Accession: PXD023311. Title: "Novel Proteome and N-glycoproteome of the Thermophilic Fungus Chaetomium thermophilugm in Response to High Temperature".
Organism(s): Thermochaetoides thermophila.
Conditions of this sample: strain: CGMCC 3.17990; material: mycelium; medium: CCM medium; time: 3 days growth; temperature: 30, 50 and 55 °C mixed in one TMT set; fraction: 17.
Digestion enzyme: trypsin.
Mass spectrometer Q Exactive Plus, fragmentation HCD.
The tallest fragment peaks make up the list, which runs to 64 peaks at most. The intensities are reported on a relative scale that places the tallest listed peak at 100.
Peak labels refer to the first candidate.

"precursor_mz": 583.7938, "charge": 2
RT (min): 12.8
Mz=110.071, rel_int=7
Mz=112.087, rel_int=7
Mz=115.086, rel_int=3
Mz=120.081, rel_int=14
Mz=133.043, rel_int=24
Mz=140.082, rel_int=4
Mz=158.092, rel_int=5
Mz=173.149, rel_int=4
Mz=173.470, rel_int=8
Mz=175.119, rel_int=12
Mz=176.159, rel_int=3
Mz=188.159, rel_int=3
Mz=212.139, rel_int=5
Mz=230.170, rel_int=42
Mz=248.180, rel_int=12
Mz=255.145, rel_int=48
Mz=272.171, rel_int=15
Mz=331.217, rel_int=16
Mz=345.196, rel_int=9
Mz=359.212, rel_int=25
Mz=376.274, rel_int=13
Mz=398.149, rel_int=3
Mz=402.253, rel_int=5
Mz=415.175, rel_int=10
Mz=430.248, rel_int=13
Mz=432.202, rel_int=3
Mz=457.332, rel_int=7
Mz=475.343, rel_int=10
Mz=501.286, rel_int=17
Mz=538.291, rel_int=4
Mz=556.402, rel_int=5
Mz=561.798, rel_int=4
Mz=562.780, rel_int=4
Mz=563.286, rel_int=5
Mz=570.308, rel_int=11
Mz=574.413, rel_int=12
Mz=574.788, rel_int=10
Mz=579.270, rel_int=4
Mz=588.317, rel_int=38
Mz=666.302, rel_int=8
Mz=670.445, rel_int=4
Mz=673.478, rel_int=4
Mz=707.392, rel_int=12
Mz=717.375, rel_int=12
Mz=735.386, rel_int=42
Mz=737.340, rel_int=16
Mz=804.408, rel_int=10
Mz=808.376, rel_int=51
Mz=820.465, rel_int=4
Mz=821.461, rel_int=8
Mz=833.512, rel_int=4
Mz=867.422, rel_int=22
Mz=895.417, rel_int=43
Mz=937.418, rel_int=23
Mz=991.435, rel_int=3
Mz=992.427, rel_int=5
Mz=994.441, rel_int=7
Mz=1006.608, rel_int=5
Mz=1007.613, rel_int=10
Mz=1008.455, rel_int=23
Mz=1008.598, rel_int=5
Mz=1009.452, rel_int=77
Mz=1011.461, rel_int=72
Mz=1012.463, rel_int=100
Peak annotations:
175.12,y1 +R
272.17,y2 +P
432.20,y3 +C[Carbamidomethyl]
579.27,y4 +F
666.30,y5 +S
737.34,y6 +A
808.38,y7 +A
359.21,b1 +[TMT6plex]-E
430.25,b2 +A
501.29,b3 +A
588.32,b4 +S
735.39,b5 +F
895.42,b6 +C[Carbamidomethyl]
158.09,y1-NH3
255.15,y2-NH3
415.18,y3-NH3
570.31,b4-H2O
717.38,b5-H2O
331.22,a1
402.25,a2
707.39,a5
867.42,a6
574.79,parent-H2O²⁺
112.09,imm(R-NH3)
120.08,imm(F)
133.04,imm(C(cam))
230.17,intact tag
Top hit: [TMT6plex]-EAASFC[Carbamidomethyl]PR
Estimated confidence: 99%
Modified residues: a TMT 6/10/11-plex tag on the N-terminus and carbamidomethylation on C6 | Calculated monoisotopic mass: 1165.5753 Da | Precursor mass error: -1.9 ppm | Matched intensity: 52% | Species: Chaetomium thermophilum | Neutral mass: 1165.573 Da | Residues the ladder does not order: none